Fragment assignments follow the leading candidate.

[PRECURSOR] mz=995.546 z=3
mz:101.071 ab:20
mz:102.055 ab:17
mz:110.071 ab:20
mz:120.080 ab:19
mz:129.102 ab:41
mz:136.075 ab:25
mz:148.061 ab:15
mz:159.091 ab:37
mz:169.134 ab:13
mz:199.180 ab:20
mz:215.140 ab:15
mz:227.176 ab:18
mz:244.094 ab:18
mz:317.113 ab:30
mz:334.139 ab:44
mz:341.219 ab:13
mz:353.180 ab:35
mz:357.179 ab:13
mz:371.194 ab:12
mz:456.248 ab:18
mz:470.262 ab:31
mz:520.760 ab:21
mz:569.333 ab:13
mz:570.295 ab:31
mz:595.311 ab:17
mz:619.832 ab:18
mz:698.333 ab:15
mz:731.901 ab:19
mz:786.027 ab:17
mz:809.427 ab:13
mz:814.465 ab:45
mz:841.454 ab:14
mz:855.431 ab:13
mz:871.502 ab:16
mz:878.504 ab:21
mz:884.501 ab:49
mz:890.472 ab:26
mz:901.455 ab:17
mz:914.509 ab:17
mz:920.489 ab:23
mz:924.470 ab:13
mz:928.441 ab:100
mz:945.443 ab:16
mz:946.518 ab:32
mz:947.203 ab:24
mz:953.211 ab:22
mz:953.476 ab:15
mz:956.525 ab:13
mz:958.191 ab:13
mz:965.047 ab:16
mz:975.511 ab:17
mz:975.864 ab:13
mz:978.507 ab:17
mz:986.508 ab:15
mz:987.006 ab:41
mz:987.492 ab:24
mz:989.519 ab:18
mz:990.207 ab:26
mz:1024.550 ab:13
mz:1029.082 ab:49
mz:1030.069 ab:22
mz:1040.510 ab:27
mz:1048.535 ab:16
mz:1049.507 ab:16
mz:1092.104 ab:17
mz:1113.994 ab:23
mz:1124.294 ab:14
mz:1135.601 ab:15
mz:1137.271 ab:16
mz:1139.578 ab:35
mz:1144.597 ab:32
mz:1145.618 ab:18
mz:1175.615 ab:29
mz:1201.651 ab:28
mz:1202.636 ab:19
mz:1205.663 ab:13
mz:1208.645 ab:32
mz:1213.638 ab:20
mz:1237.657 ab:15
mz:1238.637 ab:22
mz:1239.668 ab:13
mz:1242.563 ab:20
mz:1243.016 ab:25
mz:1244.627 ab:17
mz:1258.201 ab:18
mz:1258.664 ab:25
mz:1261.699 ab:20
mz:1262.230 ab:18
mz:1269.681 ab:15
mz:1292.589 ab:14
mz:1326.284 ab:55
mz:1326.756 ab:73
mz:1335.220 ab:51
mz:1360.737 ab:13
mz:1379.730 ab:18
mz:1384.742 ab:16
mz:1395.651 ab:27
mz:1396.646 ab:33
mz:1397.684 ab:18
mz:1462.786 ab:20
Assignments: E immonium (102.055), Y immonium (136.075), y(1) (148.061), W immonium (159.091), a(2) (199.180), b(2) (227.176), y(2) (334.139), b(3) (341.219), int. PPAS (353.180), int. LNE (357.179), int. LNEV (456.248), b(4) (470.262), b(5) (569.333), y(10)-H2O++ (570.295), int. PPASIE (595.311), b(14)++ (814.465), b(16)++ (914.509), y(16)++ (924.470), y(8) (928.441), b(17)-NH3++ (956.525), b(17)++ (965.047), precursor-H2O+++ (989.519), b(18)++ (1029.082), y(20)-H2O++ (1135.601), y(10)-H2O (1139.578), y(20)++ (1144.597), y(21)++ (1208.645), y(11) (1244.627), y(22)++ (1258.201), b(23)++ (1261.699), y(24)++ (1379.730)
First choice: ILNEVKGINRVLYDISTKPPASIEWE [99%]
Modified residues: none; Chemical formula: C136H218N34O41; Intensity explained: 35%; Backbone bonds with an ion: 14 of 25; Protein: GMP synthase (glutamine-hydrolyzing) (Amuc_0738, B2UQ39); Protein positions: 482-507; Stretches of unproven order: G7-R10, V11-D14, P19-I23

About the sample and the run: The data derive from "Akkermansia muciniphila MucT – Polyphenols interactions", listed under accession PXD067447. The material is from Akkermansia muciniphila ATCC BAA-835. Recorded for this sample: strain: MucT (ATCC BAA-835); material: cells; medium: basal medium; treatment: vehicle control; time: 12 h. Digested with trypsin. Tandem mass spectra were obtained on Orbitrap Exploris 480 by means of HCD fragmentation.